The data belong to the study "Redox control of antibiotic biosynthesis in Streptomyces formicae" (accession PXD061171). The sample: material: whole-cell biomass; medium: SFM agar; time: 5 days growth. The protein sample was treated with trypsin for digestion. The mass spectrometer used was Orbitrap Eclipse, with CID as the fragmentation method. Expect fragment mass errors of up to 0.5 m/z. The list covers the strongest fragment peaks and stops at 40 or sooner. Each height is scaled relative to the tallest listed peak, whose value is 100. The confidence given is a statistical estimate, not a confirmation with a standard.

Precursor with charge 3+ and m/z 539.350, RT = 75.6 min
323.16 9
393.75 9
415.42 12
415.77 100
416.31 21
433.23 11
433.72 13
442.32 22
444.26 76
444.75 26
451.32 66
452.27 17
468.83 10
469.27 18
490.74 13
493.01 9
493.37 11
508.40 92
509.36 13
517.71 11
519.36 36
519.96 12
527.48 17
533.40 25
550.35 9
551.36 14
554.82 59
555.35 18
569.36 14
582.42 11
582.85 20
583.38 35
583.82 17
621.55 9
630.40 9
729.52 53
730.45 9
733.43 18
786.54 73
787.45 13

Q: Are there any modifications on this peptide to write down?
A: Yes, the peptide bears a TMTpro tag on the N-terminus and a TMTpro tag on K11.

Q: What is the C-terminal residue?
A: Lysine (K).

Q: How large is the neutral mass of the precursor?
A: Taking the proton mass 1.00728 off the m/z and then multiplying by 3 gives 1615.028 Da.

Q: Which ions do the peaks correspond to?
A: 393.75 is b5++, 415.77 is y6++, 442.32 is b6++, 444.26 is y7++, 451.32 is y1, 452.27 is y1 isotope, 490.74 is b7++, 508.40 is y2, 509.36 is y2 isotope, 519.36 is b8++, 533.40 is precursor-H2O+++, 550.35 is y9++, 554.82 is b9++, 583.38 is b10++, 630.40 is b3, 729.52 is b4, 730.45 is b4 isotope, 733.43 is y5, 786.54 is b5, 787.45 is b5 isotope

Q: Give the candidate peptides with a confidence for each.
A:
1. (tmtpro)-IVLVGPPGAGK(tmtpro): 0.99